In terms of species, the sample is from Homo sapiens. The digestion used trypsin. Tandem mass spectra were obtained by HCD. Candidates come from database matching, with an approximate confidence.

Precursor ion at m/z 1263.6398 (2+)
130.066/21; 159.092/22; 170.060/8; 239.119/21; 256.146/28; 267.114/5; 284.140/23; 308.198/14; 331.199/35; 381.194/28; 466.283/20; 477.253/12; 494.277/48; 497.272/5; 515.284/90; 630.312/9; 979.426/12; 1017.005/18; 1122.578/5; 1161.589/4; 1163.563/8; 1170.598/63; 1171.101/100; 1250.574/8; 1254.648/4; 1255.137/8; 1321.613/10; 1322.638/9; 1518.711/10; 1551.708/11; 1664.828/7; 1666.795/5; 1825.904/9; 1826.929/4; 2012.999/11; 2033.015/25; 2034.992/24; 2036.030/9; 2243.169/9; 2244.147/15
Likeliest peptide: WPPLPGTLLTEASALSMMDPSPSK
Probability correct: 99%
Alternative assignments: none in contention
Modified residues: none | Elemental formula: C113H180N26O35S2 | Calculated monoisotopic mass: 2525.2546 Da | Share of listed intensity explained: 75% | Cleavages seen: 11 of 23 | Protein match: von Willebrand factor C and EGF domain-containing protein (VWCE, Q96DN2) | Protein positions: 887-910 | Measured neutral mass: 2525.265 Da
Explained peaks:
130.066/21 [unassigned]; 159.092/22 [imm(W)]; 170.060/8 [unassigned]; 239.119/21 [unassigned]; 256.146/28 [a2]; 267.114/5 [unassigned]; 284.140/23 [b2]; 308.198/14 [PPL internal]; 331.199/35 [y3]; 381.194/28 [b3]; 466.283/20 [a4]; 477.253/12 [unassigned]; 494.277/48 [b4]; 497.272/5 [y5-H2O]; 515.284/90 [y5]; 630.312/9 [y6]; 979.426/12 [y9]; 1017.005/18 [y20 2+]; 1122.578/5 [unassigned]; 1161.589/4 [y23-H2O 2+]; 1163.563/8 [unassigned]; 1170.598/63 [y23 2+]; 1171.101/100 [y23 2+ isotope]; 1250.574/8 [y12]; 1254.648/4 [unassigned]; 1255.137/8 [prec-NH3 2+]; 1321.613/10 [y13]; 1322.638/9 [unassigned]; 1518.711/10 [unassigned]; 1551.708/11 [y15]; 1664.828/7 [unassigned]; 1666.795/5 [unassigned]; 1825.904/9 [unassigned]; 1826.929/4 [unassigned]; 2012.999/11 [unassigned]; 2033.015/25 [y20]; 2034.992/24 [unassigned]; 2036.030/9 [unassigned]; 2243.169/9 [unassigned]; 2244.147/15 [unassigned]